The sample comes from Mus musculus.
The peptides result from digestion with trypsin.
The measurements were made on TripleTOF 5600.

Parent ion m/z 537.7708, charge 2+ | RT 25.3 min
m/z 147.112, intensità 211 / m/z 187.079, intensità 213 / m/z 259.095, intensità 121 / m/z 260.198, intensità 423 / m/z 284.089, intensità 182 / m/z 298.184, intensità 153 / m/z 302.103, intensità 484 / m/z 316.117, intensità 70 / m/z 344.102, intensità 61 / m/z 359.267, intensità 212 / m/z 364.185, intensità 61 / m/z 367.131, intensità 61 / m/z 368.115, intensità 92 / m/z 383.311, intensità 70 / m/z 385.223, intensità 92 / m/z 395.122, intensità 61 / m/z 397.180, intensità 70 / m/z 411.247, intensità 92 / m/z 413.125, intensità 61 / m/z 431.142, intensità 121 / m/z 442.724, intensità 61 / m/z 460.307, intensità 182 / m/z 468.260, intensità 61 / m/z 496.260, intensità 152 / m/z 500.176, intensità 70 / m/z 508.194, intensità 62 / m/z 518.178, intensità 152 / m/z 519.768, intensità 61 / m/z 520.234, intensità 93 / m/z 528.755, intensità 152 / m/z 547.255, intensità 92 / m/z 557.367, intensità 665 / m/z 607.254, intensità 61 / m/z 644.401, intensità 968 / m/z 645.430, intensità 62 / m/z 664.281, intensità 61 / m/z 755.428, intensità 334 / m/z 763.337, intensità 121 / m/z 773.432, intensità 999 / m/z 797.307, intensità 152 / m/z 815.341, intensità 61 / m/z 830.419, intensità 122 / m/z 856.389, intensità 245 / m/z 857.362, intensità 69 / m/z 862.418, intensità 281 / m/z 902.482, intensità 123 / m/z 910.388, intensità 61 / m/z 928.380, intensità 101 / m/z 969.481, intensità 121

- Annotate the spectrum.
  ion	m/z
y1	147.112
EE internal	259.095
y2	260.198
b3-H2O	284.089
b3	302.103
GEE internal	316.117
y3	359.267
b4-H2O	413.125
b4	431.142
y4	460.307
b5	518.178
precursor-H2O 2+	528.755
y5	557.367
y6	644.401
y7-H2O	755.428
y7	773.432
b8	815.341
y8	902.482

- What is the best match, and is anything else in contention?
  DGEESPTVLK [secure]

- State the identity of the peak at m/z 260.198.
  The identity of the m/z 260.198 peak is y2: the last 2 residues (LK), charge 1+.

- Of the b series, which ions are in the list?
  b3, b4, b5 and b8.